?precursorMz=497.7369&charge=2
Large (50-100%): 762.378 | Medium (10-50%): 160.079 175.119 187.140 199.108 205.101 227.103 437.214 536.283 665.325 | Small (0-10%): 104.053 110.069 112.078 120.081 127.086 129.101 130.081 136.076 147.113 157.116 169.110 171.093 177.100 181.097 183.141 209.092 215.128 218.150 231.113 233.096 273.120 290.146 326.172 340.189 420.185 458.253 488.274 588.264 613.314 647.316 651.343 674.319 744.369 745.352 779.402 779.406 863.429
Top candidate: MTPEVFDR
Posterior probability: 99%
PTMs: none | Precursor error: +0.3 ppm | Share of listed intensity explained: 75% | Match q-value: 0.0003
Fragment annotation: M immonium at 104.053; F immonium at 120.081; y1 at 175.119; internal TP-H2O at 181.097; internal TP at 199.108; a2 at 205.101; internal PE-H2O at 209.092; internal PE at 227.103; b2 at 233.096; y2-NH3 at 273.120; y2 at 290.146; internal PEV at 326.172; y3-NH3 at 420.185; y3 at 437.214; y4 at 536.283; internal PEVFD at 588.264; y5-H2O at 647.316; y5 at 665.325; y6-H2O at 744.369; y6-NH3 at 745.352; y6 at 762.378; y7 at 863.429

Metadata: Digestion enzyme: trypsin.